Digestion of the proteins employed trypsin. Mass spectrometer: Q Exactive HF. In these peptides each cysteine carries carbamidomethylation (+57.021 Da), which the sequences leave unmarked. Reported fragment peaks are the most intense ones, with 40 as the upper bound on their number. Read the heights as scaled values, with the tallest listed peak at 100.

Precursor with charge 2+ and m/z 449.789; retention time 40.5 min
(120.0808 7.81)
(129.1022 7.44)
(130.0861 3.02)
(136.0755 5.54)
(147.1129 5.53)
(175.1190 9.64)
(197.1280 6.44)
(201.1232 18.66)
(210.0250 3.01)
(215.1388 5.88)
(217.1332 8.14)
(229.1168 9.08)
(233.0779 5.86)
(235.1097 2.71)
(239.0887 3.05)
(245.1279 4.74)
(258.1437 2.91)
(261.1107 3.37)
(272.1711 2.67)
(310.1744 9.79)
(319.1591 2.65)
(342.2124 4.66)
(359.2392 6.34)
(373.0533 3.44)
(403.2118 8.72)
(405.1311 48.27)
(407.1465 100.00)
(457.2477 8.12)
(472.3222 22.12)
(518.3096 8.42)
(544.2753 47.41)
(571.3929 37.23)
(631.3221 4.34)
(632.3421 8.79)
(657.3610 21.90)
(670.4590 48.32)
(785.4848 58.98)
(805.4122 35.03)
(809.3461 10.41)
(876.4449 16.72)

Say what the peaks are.
175.1190 y1 +R, 359.2392 y3 +LA, 472.3222 y4 +I, 571.3929 y5 +V, 670.4590 y6 +V, 785.4848 y7 +D, 229.1168 b2 +ID, 342.2124 y3-NH3, 310.1744 b3-H2O, 201.1232 a2

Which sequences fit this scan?
IDVVILAR, 99%

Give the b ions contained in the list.
b2.

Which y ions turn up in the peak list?
y1, y3, y4, y5, y6 and y7.

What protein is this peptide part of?
ACT domain-containing protein (CHLRE_10g430450v5, A0A2K3D9U1), residues 250 to 257.